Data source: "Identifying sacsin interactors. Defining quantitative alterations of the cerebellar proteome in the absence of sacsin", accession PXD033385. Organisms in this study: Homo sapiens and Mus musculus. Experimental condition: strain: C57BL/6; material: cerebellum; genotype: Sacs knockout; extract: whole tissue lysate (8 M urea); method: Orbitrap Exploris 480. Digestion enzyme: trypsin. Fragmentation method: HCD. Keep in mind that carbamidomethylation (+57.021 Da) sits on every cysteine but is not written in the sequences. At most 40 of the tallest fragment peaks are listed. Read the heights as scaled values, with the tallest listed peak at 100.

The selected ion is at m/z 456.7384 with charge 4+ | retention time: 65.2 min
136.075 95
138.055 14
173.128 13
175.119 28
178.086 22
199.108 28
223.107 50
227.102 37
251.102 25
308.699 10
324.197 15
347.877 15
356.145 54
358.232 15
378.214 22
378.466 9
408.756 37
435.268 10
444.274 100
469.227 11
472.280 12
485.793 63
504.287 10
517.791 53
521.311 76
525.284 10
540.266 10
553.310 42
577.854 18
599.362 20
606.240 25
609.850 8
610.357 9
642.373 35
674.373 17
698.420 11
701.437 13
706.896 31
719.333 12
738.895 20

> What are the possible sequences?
{"YSPEEIAM(ox)ATVTALRR": "very strong, 99%"}

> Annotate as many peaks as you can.
175.119 y1
308.699 y5 2+
358.232 y6 2+
408.756 y7 2+
444.274 y8 2+
517.791 y9 2+
553.310 y10 2+
609.850 y11 2+
674.373 y12 2+
738.895 y13 2+
525.284 y14 3+
251.102 b2
606.240 b5
599.362 y5-NH3
435.268 y8-H2O 2+
485.793 y9-CH4SO 2+
521.311 y10-CH4SO 2+
577.854 y11-CH4SO 2+
642.373 y12-CH4SO 2+
706.896 y13-CH4SO 2+
223.107 a2
199.108 int PE-CO
227.102 int PE
356.145 int PEE
469.227 int PEEI
540.266 int PEEIA
136.075 Imm-Y
610.357 y11 2+ isotope

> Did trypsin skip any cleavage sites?
1, after R15.